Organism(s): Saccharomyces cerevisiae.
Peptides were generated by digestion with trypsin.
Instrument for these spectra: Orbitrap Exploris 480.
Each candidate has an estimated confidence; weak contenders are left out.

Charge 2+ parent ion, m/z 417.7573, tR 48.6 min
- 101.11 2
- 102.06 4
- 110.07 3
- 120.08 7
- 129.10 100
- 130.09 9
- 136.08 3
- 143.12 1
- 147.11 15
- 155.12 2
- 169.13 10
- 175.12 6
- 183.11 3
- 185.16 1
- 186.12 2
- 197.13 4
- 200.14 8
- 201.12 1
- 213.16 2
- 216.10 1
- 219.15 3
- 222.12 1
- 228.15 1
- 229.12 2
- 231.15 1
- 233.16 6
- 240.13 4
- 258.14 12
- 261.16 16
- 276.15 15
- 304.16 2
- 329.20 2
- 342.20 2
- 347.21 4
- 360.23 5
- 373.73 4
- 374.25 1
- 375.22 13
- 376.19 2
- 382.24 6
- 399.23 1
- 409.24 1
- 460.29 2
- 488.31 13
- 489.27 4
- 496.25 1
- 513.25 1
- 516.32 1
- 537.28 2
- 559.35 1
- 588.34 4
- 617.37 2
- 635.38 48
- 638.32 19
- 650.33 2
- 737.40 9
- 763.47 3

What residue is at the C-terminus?
Lysine, i.e. K.

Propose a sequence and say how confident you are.
1) AKFLVEK	0.99

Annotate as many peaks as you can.
129.10 [y1-H2O], 635.38 [y5], 261.16 [internal FL], 147.11 [y1], 276.15 [y2], 375.22 [y3], 488.31 [y4], 258.14 [y2-H2O], 130.09 [y1-NH3], 200.14 [b2], 120.08 [imm F], 382.24 [y6^2+], 233.16 [internal FL-CO], 360.23 [internal FLV], 373.73 [y6-NH3^2+], 489.27 [internal FLVE], 102.06 [imm E], 347.21 [b3], 763.47 [y6], 183.11 [b2-NH3], 213.16 [internal LV], 229.12 [internal VE], 617.37 [y5-H2O], 460.29 [b4], 329.20 [b3-H2O], 342.20 [internal LVE], 101.11 [imm K], 409.24 [parent-NH3^2+], 559.35 [b5], 201.12 [internal VE-CO], 185.16 [internal LV-CO]

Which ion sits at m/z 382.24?
You are looking at y6^2+ at m/z 382.24, which corresponds to the last 6 residues (KFLVEK), charge 2+.

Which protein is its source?
Prohibitin-1 (PHB1, P40961), residues 198 to 204.

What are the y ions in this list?
y1, y2, y3, y4, y5 and y6.

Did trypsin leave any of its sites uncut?
The enzyme failed to cut after K2, giving a count of 1.